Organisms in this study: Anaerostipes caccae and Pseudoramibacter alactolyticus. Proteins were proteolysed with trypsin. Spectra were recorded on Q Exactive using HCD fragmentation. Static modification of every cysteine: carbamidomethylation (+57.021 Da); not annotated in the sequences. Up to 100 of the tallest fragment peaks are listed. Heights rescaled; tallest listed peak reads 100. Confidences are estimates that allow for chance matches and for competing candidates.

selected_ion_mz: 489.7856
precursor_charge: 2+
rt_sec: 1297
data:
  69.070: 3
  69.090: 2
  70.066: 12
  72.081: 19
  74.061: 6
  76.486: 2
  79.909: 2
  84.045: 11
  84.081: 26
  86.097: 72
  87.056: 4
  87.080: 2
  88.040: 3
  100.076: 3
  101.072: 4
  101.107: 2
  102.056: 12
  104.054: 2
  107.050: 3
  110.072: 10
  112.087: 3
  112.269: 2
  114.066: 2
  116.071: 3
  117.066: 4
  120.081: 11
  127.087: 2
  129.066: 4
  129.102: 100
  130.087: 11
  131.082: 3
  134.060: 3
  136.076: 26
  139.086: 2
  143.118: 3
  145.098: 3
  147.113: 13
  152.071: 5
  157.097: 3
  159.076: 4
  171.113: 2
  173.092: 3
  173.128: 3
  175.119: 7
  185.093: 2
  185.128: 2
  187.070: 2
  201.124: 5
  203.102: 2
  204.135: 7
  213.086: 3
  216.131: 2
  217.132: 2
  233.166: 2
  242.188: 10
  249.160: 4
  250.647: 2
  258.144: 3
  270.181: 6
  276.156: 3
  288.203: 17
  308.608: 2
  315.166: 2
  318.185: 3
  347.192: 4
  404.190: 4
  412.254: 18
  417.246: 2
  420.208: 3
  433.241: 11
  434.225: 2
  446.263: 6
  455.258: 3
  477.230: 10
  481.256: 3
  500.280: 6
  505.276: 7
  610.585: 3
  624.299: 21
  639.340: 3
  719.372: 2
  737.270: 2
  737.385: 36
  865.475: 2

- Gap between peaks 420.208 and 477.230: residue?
  Measured gap 57.022 versus residue mass 57.021: a match to glycine (G).

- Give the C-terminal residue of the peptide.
  K = lysine.

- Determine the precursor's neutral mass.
  Take the m/z, subtract 1.00728, multiply what remains by 2, and you get 977.557 Da.

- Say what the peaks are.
  * 129.102 = y1-H2O
* 86.097 = Imm-L/I
* 737.385 = y7
* 84.081 = Imm-K-NH3
* 624.299 = y6
* 147.113 = y1
* 102.056 = Imm-E
* 120.081 = Imm-F
* 433.241 = y8++
* 130.087 = y1-NH3
* 84.045 = Imm-E-H2O
* 242.188 = b2
* 477.230 = y5
* 204.135 = y2
* 420.208 = y4
* 865.475 = y8
* 315.166 = y3-H2O
* 719.372 = y7-H2O
* 101.107 = Imm-K

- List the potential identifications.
  IKLFGSEGK
Reliability: 0.99
Could also be: none